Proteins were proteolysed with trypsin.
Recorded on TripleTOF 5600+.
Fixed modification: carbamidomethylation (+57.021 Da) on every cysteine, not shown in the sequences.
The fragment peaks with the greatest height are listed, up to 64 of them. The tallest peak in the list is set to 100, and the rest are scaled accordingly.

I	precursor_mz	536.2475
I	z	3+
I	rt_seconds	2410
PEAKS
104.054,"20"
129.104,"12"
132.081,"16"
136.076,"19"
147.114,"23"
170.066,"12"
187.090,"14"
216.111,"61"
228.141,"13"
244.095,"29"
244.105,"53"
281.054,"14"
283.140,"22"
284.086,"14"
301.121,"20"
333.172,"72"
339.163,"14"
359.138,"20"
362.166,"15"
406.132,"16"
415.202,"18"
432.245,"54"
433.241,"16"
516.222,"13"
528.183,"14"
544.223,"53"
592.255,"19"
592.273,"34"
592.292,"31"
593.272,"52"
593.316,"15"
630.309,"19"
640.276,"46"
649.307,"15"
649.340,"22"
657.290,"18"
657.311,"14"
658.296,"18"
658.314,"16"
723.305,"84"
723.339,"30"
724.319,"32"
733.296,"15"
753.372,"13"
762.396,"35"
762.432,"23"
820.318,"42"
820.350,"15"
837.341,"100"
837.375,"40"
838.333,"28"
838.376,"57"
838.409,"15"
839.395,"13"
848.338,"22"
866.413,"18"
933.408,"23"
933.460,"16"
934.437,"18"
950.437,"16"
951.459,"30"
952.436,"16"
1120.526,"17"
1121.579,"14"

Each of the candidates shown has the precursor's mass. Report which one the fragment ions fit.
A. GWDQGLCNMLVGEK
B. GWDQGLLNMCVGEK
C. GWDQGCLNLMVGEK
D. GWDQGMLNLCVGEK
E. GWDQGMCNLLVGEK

B, that is, GWDQGLLNMCVGEK. Counting the matched b and y ions gives 8 for A, 12 for B, 6 for C, 7 for D and 6 for E.

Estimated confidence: near certain
Identified fragments: y6 723.31 | y3 333.17 | a2 216.11 | y4 432.25 | b5 544.22 | b2 244.11 | b6-NH3 640.28 | y7-NH3 820.32 | y7 837.38 | y5 592.27 | y8-NH3 933.41 | y1 147.11 | M immonium 104.05 | b3 359.14 | b8-H2O 866.41 | b6 657.29 | y8 950.44 | y6++ 362.17 | a5 516.22